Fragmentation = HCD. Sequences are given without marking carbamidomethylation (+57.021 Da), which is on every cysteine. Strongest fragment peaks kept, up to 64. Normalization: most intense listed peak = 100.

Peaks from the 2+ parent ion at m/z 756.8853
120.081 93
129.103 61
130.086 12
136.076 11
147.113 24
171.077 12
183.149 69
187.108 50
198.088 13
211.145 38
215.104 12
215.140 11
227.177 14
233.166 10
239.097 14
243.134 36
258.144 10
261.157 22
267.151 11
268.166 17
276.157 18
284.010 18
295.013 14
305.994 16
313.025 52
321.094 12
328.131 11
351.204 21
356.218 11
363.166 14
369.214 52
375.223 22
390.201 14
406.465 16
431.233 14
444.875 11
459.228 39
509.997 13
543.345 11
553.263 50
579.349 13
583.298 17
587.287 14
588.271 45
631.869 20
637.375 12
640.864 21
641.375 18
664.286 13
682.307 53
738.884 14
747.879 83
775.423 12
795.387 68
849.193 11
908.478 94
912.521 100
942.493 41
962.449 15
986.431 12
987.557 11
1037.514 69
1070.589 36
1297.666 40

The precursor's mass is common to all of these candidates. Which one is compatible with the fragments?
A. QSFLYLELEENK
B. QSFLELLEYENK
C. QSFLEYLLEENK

B, that is, QSFLELLEYENK. Matches among the b and y ions: 6 for A, 10 for B and 7 for C.

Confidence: very strong, 99%
Peak annotations:
* 120.08 = imm F
* 129.10 = y1-H2O
* 130.09 = y1-NH3
* 136.08 = imm Y
* 147.11 = y1
* 198.09 = b2-H2O
* 215.14 = int LE-CO
* 227.18 = int LL
* 243.13 = int LE
* 261.16 = y2
* 356.22 = int LEL
* 363.17 = b3
* 390.20 = y3
* 459.23 = b4-NH3
* 553.26 = y4
* 587.29 = b5-H2O
* 588.27 = b5-NH3
* 664.29 = y5-H2O
* 682.31 = y5
* 747.88 = parent-H2O²⁺
* 795.39 = y6
* 908.48 = y7
* 942.49 = b8-H2O
* 1037.51 = y8
* 1297.67 = y10